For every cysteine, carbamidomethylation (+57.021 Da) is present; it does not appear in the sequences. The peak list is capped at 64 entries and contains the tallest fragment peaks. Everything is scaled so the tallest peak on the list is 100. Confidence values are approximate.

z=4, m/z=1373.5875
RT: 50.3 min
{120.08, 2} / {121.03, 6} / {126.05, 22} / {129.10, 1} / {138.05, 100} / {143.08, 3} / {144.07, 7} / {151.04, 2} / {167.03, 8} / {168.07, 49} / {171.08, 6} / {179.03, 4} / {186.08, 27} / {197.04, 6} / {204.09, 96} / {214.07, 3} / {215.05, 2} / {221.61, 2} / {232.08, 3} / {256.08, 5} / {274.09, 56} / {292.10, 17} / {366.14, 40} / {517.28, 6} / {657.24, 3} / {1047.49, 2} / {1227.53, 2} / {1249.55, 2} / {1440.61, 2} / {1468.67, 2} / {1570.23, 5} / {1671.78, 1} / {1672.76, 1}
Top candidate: no peptide assigned
Neutral mass: 5490.321 Da

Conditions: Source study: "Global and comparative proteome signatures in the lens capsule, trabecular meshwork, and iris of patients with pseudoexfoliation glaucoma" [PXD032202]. Sample species: Homo sapiens. Tissue lysed in guanidine-HCl, reduced with TCEP, alkylated with iodoacetamide, trypsin digested, C18 cleanup; EASY-nLC 1000 nanoLC (90 min gradient) on Q Exactive, top10 HCD DDA, label-free. Sample details: clinical group: pseudoexfoliation glaucoma. Digestion enzyme: trypsin. Instrument = Q Exactive; fragmentation = HCD.